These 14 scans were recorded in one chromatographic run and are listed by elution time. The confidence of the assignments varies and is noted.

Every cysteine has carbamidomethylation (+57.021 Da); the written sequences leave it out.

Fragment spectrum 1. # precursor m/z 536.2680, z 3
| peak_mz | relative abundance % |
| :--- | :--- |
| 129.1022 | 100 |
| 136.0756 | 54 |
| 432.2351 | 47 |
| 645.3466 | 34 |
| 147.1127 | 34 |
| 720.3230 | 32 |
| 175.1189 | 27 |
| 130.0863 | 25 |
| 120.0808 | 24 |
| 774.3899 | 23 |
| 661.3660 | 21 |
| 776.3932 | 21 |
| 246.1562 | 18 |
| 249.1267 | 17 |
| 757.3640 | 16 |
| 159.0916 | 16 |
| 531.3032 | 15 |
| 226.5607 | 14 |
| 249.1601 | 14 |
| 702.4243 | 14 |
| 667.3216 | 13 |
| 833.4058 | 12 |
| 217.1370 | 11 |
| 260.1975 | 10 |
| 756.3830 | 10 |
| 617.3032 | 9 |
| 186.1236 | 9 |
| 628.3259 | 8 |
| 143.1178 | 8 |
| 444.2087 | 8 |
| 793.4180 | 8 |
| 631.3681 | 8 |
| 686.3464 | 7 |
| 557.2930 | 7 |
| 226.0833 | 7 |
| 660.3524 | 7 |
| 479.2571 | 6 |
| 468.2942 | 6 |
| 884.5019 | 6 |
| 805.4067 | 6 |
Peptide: M(+31.99)LKEEGIENVWAR (75%); anything else (25%)
Explained peaks: 159.0916 is Imm-W | 175.1189 is y1 | 246.1562 is y2 | 249.1267 is a2 | 432.2351 is y3 | 444.2087 is KEEG internal | 531.3032 is y4 | 628.3259 is y5-NH3 | 645.3466 is y5 | 720.3230 is b6 | 756.3830 is y6-H2O | 757.3640 is y6-NH3 | 774.3899 is y6 | 805.4067 is a7 | 833.4058 is b7

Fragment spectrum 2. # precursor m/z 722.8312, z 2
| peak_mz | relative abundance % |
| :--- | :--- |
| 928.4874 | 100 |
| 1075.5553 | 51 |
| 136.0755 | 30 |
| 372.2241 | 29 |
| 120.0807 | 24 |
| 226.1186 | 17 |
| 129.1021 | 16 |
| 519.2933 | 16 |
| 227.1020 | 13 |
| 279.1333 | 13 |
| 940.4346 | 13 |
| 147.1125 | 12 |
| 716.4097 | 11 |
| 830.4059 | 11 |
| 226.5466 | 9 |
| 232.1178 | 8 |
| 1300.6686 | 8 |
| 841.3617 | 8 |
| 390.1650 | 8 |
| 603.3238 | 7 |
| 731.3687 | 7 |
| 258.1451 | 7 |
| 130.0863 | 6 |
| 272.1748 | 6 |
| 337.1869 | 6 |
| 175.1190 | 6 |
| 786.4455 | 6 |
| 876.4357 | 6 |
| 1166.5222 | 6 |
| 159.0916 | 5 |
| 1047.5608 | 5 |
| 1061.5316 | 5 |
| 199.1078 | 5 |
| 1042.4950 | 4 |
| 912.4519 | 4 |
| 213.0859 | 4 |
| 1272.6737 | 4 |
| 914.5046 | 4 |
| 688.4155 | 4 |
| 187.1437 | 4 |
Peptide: WLEQHM(+15.99)VPEYP (40%); W(+15.99)LEQHMVPEYP (10%); anything else (50%)
The site of the modification is ambiguous.
Explained peaks under the best match: 136.0755 is Imm-Y | 159.0916 is Imm-W | 272.1748 is a2 | 279.1333 is y2 | 390.1650 is y3-H2O | 841.3617 is b6 | 876.4357 is b7-CH4SO | 940.4346 is b7 | 1166.5222 is b9

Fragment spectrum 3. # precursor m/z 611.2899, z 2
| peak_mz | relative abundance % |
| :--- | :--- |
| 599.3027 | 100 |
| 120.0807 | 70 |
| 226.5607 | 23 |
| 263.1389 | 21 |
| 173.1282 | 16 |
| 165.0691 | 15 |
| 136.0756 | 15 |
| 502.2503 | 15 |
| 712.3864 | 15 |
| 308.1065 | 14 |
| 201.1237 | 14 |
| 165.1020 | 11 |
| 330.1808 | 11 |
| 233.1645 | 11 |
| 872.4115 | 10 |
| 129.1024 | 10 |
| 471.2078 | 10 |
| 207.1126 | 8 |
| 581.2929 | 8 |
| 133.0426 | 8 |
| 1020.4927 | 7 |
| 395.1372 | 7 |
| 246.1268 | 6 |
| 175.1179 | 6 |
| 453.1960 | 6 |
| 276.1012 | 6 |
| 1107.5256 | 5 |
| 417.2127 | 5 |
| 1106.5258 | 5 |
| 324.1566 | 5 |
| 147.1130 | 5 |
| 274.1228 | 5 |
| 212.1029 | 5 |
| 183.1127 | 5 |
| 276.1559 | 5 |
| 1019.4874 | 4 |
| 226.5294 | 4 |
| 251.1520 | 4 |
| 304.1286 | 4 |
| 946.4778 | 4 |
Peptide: unidentified

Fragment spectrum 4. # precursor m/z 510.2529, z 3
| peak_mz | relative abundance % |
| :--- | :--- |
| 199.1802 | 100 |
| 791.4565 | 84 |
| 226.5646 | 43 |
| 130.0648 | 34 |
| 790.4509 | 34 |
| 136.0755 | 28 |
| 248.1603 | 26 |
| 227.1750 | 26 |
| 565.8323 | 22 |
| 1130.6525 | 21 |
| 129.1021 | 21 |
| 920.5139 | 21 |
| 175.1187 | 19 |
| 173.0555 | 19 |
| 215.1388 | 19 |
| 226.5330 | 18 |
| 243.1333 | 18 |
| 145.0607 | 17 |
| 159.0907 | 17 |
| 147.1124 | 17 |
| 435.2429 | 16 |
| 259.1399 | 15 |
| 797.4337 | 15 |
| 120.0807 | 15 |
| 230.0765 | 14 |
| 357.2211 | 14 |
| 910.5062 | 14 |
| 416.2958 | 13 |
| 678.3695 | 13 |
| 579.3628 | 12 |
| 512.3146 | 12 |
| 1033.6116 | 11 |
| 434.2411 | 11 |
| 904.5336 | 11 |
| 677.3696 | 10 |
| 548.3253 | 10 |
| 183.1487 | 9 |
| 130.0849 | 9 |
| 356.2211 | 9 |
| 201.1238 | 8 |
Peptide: DGGM(+15.99)EIIW(+31.99)YLRK (90%)
Explained peaks: 129.1021 is y1-H2O | 130.0849 is y1-NH3 | 136.0755 is Imm-Y | 145.0607 is a2 | 147.1124 is y1 | 159.0907 is Imm-W | 173.0555 is b2 | 230.0765 is b3 | 416.2958 is y3 | 579.3628 is y4 | 797.4337 is y5 | 910.5062 is y6

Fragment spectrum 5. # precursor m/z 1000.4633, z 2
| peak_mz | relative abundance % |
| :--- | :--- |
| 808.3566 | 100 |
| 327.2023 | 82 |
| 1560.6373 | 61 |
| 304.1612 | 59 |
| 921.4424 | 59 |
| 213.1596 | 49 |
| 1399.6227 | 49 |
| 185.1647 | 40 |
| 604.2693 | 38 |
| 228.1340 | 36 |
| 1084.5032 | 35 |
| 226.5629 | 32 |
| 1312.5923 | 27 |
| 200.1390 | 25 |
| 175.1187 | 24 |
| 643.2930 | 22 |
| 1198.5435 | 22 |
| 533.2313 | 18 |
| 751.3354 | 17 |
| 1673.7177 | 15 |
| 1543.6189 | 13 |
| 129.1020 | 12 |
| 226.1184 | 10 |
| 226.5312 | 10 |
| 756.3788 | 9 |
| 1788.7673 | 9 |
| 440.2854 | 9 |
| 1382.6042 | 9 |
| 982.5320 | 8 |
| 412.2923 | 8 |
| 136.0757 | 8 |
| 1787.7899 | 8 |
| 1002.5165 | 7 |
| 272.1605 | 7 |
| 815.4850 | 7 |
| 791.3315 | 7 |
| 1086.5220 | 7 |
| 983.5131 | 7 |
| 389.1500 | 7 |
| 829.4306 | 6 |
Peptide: VLNLCSN(+0.98)NYLGFANDER (35%); anything else (65%)
Explained peaks: 136.0757 is Imm-Y | 175.1187 is y1 | 185.1647 is a2 | 200.1390 is LN-CO internal | 213.1596 is b2 | 228.1340 is LN internal | 304.1612 is y2 | 327.2023 is b3 | 412.2923 is a4 | 440.2854 is b4 | 533.2313 is y4 | 604.2693 is y5 | 751.3354 is y6 | 791.3315 is y7-NH3 | 808.3566 is y7 | 921.4424 is y8 | 1084.5032 is y9 | 1198.5435 is y10 | 1382.6042 is y12-H2O | 1543.6189 is y13-NH3 | 1560.6373 is y13 | 1673.7177 is y14

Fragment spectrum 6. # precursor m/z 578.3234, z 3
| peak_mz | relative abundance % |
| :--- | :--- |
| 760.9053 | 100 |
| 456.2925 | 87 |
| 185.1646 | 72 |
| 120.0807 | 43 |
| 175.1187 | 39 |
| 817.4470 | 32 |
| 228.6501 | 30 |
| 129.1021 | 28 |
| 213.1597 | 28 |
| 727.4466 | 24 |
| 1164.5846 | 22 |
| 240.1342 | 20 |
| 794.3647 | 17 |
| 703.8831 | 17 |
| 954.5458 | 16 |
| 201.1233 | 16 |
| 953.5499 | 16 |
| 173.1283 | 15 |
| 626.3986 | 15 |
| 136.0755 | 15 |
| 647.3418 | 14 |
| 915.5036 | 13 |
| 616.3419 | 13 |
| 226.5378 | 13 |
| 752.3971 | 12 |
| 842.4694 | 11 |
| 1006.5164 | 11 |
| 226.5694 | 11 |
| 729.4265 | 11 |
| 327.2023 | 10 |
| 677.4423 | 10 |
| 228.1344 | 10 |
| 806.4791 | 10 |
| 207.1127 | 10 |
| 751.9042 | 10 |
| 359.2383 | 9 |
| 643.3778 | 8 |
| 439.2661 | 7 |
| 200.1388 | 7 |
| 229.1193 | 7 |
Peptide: VLNIQSTIDTGLPAIR + a sodium ion in place of a proton (+21.982 Da) (site open) (45%); VLNIQSTIDTGLPALR with a sodium ion in place of a proton (+21.982 Da) (unlocalised) (45%)
Leucine and isoleucine cannot be told apart here.
Explained peaks under the best match: 175.1187 is y1 | 185.1646 is a2 | 200.1388 is LN-CO internal | 213.1597 is b2 | 228.1344 is LN internal | 228.6501 is y4^2 | 327.2023 is b3 | 359.2383 is y3 | 439.2661 is y4-NH3 | 456.2925 is y4 | 626.3986 is y6 | 647.3418 is y12^2 | 703.8831 is y13^2 | 727.4466 is y7 | 751.9042 is y14-H2O^2 | 752.3971 is y14-NH3^2 | 760.9053 is y14^2 | 817.4470 is y15^2 | 1006.5164 is b9 | 1164.5846 is b11

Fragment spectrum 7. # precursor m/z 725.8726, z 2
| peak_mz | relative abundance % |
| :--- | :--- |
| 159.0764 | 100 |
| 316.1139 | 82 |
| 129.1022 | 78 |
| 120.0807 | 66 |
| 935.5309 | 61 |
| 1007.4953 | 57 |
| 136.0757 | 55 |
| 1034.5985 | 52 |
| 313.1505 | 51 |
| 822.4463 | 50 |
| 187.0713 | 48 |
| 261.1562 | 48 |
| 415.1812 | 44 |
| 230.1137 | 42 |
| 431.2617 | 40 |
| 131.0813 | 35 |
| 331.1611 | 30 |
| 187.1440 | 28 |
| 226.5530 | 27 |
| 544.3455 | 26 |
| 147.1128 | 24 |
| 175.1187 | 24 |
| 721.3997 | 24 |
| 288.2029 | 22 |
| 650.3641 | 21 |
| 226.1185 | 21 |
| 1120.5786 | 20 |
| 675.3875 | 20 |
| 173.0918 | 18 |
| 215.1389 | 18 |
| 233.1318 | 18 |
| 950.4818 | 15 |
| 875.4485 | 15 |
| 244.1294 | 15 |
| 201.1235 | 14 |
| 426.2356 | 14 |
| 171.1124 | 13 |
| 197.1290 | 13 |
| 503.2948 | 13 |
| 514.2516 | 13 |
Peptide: SAATLGGW(+31.99)MLGINK (85%); anything else (15%)
Explained peaks: 129.1022 is y1-H2O | 131.0813 is a2 | 147.1128 is y1 | 159.0764 is b2 | 230.1137 is b3 | 244.1294 is y2-NH3 | 261.1562 is y2 | 313.1505 is b4-H2O | 331.1611 is b4 | 426.2356 is b5-H2O | 431.2617 is y4 | 544.3455 is y5 | 675.3875 is y6 | 950.4818 is y8 | 1007.4953 is y9 | 1120.5786 is y10

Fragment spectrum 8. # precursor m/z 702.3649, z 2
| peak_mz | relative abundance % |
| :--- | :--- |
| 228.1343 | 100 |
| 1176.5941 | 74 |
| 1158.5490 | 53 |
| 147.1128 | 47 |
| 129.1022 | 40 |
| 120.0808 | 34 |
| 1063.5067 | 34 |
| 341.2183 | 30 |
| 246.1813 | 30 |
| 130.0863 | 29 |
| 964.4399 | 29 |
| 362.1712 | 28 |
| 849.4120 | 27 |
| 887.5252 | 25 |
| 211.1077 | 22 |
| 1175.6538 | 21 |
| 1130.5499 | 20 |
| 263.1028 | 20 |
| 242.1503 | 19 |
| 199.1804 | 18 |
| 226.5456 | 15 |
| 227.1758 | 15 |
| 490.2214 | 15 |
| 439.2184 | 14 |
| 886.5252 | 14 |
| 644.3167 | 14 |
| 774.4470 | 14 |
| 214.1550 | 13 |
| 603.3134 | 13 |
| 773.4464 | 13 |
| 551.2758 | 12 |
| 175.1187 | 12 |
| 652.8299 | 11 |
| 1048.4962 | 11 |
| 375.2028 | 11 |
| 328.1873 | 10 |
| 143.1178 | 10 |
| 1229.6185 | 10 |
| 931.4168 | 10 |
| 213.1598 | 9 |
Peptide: VQLVDFGTFEVK plus a sodium ion in place of a proton (+21.982 Da), site not determined (90%)
Explained peaks: 120.0808 is Imm-F | 129.1022 is y1-H2O | 130.0863 is y1-NH3 | 147.1128 is y1 | 211.1077 is b2-NH3 | 213.1598 is LV internal | 214.1550 is QL-CO internal | 228.1343 is b2 | 242.1503 is QL internal | 246.1813 is y2 | 341.2183 is b3 | 644.3167 is y11-NH3^2 | 652.8299 is y11^2 | 964.4399 is y8 | 1063.5067 is y9 | 1130.5499 is a10 | 1158.5490 is b10 | 1176.5941 is y10

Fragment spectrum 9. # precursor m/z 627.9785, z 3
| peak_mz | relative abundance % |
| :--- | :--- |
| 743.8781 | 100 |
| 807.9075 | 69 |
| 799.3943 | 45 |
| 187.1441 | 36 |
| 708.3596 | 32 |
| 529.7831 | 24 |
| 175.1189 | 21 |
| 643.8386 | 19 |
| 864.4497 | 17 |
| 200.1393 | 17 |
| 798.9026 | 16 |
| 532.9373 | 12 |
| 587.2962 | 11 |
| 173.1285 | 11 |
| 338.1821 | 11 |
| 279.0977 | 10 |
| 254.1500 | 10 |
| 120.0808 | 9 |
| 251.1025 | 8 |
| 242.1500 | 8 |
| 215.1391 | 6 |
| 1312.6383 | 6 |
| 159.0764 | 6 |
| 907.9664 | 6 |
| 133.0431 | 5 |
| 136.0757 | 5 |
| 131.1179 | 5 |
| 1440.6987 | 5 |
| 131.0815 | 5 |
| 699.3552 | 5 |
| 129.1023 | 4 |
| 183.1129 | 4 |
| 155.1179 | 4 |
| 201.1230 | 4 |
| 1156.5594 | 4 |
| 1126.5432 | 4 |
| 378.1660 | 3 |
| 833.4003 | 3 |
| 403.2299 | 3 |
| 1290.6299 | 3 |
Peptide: no peptide assigned

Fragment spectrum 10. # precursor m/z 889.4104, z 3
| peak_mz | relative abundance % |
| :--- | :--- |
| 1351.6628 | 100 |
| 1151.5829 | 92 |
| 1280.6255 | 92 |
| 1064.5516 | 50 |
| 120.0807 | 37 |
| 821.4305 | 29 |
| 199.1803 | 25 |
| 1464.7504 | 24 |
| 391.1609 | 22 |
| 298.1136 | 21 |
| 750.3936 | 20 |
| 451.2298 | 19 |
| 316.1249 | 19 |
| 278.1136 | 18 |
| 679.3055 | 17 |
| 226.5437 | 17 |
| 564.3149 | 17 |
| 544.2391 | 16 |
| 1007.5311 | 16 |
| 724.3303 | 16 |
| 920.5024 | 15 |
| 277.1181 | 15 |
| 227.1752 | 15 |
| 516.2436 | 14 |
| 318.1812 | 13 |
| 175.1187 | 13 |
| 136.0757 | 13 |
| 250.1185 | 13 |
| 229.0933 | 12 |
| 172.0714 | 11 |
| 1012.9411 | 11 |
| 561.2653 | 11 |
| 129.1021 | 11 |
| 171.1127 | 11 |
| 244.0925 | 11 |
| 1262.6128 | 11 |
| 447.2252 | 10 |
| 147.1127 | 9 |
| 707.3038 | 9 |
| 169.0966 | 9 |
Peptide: LLENTAFDFNGN(-17.03)GWDHDTGYGLVK (15%); LLENTAFDFN(-17.03)GNGWDHDTGYGLVK (15%); anything else (70%)
The site of the modification is ambiguous.
Explained peaks under the best match: 120.0807 is Imm-F | 129.1021 is y1-H2O | 136.0757 is Imm-Y | 147.1127 is y1 | 199.1803 is a2 | 227.1752 is b2 | 1012.9411 is y18^2

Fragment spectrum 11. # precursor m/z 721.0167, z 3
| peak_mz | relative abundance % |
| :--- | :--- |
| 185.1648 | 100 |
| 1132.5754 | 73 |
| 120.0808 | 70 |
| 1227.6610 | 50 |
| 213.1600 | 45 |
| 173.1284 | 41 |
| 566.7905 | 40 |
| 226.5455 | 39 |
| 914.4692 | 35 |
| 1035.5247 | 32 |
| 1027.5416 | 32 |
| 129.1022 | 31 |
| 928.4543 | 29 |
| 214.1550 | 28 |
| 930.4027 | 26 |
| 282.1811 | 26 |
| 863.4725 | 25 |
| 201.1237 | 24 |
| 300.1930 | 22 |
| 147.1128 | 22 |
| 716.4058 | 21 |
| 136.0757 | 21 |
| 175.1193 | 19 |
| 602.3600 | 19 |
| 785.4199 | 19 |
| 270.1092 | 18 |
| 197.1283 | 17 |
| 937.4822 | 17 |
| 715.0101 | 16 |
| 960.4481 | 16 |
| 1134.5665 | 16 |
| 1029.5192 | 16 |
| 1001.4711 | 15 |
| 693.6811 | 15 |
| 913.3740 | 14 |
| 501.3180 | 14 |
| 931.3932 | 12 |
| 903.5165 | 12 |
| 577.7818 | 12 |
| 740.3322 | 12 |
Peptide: QLGM(+15.99)DVTFVPGDFNTLVNR, carrying a sodium ion in place of a proton (+21.982 Da) at an undetermined site (90%)
Explained peaks: 120.0808 is Imm-F | 175.1193 is y1 | 214.1550 is a2 | 270.1092 is PGD internal | 501.3180 is y4 | 566.7905 is y10^2 | 602.3600 is y5 | 715.0101 is prec-H2O^3 | 716.4058 is y6 | 863.4725 is y7 | 913.3740 is b8-NH3 | 928.4543 is y17-CH4SO^2 | 930.4027 is b8 | 960.4481 is y17^2 | 1035.5247 is y9 | 1132.5754 is y10

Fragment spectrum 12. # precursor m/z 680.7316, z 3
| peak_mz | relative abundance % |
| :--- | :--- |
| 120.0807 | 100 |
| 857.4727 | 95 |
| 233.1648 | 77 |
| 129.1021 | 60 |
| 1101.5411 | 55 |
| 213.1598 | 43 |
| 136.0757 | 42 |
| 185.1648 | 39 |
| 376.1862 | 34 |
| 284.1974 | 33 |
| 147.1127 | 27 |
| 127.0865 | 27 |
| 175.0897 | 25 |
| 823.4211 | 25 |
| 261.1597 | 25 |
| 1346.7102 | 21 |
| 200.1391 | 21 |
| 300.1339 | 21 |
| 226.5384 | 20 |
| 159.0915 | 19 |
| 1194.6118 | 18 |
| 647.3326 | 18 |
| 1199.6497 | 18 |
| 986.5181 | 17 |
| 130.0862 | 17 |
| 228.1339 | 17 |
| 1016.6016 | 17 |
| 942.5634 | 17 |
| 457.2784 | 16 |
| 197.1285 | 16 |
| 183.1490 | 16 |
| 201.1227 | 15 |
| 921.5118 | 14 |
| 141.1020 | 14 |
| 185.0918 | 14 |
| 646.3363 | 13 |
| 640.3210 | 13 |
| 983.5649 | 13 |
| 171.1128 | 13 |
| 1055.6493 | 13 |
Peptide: AMTTPSLGLLLSVAPIKAEK (60%); anything else (40%)
Explained peaks: 129.1021 is y1-H2O | 130.0862 is y1-NH3 | 147.1127 is y1 | 175.0897 is a2 | 457.2784 is y4-H2O | 942.5634 is y9 | 1055.6493 is y10

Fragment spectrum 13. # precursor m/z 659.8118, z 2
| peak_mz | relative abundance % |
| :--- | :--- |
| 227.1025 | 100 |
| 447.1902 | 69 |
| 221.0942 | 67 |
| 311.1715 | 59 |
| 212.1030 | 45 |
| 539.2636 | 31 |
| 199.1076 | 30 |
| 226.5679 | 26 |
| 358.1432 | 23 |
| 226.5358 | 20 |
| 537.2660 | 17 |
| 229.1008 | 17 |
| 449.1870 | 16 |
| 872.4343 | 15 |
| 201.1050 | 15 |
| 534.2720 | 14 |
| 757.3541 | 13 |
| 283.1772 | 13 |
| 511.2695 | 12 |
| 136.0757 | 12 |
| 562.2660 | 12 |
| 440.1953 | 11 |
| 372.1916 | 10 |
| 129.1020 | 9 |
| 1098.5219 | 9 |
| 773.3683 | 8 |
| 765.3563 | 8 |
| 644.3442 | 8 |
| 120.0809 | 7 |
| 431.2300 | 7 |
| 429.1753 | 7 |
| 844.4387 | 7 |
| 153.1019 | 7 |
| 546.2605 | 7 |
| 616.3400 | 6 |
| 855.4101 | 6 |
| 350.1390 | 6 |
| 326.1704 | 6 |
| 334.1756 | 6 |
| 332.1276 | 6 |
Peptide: YGLPMPNVPEMA (99%)
Explained peaks: 136.0757 is Imm-Y | 221.0942 is b2 | 311.1715 is PNV internal | 326.1704 is VPE internal | 332.1276 is y3-H2O | 334.1756 is b3 | 350.1390 is y3 | 358.1432 is PEM internal | 429.1753 is y4-H2O | 431.2300 is b4 | 440.1953 is PMPN internal | 447.1902 is y4 | 534.2720 is a5 | 537.2660 is PNVPE internal | 539.2636 is PMPNV internal | 546.2605 is y5 | 562.2660 is b5 | 757.3541 is y7 | 773.3683 is b7 | 844.4387 is a8 | 855.4101 is b8-NH3 | 872.4343 is b8 | 1098.5219 is b10

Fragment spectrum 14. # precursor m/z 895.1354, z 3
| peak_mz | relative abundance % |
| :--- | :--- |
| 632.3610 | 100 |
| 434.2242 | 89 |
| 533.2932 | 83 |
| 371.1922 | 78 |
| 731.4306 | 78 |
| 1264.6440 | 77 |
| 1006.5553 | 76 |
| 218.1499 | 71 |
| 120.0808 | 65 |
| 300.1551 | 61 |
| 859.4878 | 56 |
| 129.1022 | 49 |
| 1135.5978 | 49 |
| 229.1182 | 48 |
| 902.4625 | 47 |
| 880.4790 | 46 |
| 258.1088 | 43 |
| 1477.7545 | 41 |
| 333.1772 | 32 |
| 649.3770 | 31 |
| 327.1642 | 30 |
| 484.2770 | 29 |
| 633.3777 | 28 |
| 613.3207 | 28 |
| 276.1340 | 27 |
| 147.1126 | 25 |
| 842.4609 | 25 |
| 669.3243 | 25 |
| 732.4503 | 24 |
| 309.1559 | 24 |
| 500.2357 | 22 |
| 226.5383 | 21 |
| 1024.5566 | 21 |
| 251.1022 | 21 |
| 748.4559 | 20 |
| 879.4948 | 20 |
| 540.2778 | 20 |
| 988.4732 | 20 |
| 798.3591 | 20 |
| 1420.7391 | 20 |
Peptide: LDAALQ(+0.98)GPLPTQGGVEEFQVVVTDAK (55%); LDAALQGPLPTQGGVEEFQVVVTDAK selected as M+1 (40%)
The 1 Da shift has two readings: isotope or deamidation.
Explained peaks under the best match: 120.0808 is Imm-F | 129.1022 is y1-H2O | 147.1126 is y1 | 218.1499 is y2 | 229.1182 is b2 | 258.1088 is DAA internal | 276.1340 is FQ internal | 300.1551 is b3 | 309.1559 is PTQ-H2O internal | 327.1642 is PTQ internal | 333.1772 is y3 | 371.1922 is b4 | 434.2242 is y4 | 484.2770 is b5 | 533.2932 is y5 | 540.2778 is PTQGGV internal | 613.3207 is b6 | 632.3610 is y6 | 731.4306 is y7 | 842.4609 is y8-NH3 | 859.4878 is y8 | 880.4790 is b9 | 902.4625 is y17^2 | 1006.5553 is y9 | 1135.5978 is y10 | 1264.6440 is y11 | 1420.7391 is y13 | 1477.7545 is y14

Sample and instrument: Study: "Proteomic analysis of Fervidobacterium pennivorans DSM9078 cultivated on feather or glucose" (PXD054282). Organism of origin: Fervidobacterium pennivorans DSM 9078. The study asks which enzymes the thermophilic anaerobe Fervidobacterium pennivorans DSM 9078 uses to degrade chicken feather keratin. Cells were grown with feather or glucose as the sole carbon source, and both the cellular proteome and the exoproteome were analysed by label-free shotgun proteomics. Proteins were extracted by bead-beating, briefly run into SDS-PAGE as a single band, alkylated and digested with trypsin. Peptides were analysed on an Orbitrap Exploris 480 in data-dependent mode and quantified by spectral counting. Recorded for this sample: strain: DSM 9078; genome: CP003260. Protein digestion was performed with trypsin. Run on Orbitrap Exploris 480.